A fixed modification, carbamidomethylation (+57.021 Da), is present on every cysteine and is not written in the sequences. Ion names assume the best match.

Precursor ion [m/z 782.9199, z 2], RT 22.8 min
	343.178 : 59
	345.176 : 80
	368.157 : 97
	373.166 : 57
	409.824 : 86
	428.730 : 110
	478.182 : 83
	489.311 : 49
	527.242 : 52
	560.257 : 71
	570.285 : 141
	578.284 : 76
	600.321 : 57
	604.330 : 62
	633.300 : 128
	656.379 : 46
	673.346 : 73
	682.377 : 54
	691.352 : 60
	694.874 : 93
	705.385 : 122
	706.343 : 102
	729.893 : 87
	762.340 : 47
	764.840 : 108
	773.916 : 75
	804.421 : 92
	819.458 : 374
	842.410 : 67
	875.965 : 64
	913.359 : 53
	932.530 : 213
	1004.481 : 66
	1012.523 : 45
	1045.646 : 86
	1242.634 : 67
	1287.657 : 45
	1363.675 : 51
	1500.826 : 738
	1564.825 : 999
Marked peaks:
m/z 489.311: y4
m/z 604.330: y5 +D
m/z 691.352: y6 +S
m/z 819.458: y7 +K
m/z 932.530: y8 +L
m/z 1045.646: y9 +I
m/z 373.166: b4
m/z 633.300: b6 +M(ox)I
m/z 673.346: y6-H2O
m/z 694.874: y12-H2O++
m/z 682.377: b7-CH4SO
m/z 428.730: b8-H2O++
m/z 345.176: a4
m/z 773.916: parent-H2O++
m/z 1564.825: parent
Likeliest peptide: TGDVM(ox)ILKSDQTLK (99%)
Mods: oxidation on M5
Elemental formula: C66H117N17O24S
Bonds covered: 7 of 13
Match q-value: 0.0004
Observed mass: 1563.825 Da

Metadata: The biological material was derived from Chlamydomonas reinhardtii. The sample: material: purified mitochondria; extract: immunoprecipitation eluate. Proteins were digested with trypsin. Instrument = Q Exactive.